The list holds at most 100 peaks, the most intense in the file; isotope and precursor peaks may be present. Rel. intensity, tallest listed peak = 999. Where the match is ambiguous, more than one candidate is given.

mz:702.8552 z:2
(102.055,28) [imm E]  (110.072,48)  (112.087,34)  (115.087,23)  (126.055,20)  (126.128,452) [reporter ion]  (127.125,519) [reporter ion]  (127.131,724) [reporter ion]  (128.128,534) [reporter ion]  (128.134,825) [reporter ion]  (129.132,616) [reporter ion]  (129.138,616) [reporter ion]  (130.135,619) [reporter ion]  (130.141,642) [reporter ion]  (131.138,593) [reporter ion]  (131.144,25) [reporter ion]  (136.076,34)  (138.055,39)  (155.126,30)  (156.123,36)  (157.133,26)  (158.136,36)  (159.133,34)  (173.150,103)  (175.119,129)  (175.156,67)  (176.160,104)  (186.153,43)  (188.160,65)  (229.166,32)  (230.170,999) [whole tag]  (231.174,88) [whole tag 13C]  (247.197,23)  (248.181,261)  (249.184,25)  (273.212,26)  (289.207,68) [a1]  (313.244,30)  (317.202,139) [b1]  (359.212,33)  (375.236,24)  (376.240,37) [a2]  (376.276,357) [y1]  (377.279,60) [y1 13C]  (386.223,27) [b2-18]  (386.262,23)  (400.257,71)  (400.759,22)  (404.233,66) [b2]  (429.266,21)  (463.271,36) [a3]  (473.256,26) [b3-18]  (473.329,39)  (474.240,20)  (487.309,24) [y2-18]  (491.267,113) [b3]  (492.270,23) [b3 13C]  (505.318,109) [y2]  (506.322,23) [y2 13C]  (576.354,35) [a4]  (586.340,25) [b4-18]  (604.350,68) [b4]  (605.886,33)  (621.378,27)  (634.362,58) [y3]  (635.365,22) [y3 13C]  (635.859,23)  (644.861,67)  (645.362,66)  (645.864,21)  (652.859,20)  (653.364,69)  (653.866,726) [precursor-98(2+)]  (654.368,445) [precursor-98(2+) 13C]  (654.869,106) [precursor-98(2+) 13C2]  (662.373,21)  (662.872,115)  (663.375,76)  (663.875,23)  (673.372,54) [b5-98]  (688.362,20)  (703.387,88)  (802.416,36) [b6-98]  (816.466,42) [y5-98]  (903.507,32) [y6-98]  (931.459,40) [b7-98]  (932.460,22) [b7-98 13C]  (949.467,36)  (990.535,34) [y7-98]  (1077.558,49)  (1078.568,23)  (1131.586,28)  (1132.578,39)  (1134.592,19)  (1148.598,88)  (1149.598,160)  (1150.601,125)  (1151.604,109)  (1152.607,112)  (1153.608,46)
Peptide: (tmt)-SSSIS(ph)EEK(tmt) - very strong
Modified residues: a TMT 6/10/11-plex tag on the N-terminus, phosphorylation on S5 and a TMT 6/10/11-plex tag on K8; Theoretical neutral mass: 1403.6951 Da; Precursor error: +0.5 ppm; Matched intensity: 77%; Bonds covered: 7 of 7; Protein: Apoptotic chromatin condensation inducer in the nucleus (ACIN1, Q9UKV3); Residues: 206-213

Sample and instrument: Sample: Homo sapiens. Cells digested with trypsin, TMT-labelled, phosphopeptide-enriched and fractionated; LC-MS/MS on a Q Exactive. The sample: strain: MCF-7; material: cells; mixed conditions: estrogen; estrogen plus rapamycin. MS instrument: Q Exactive.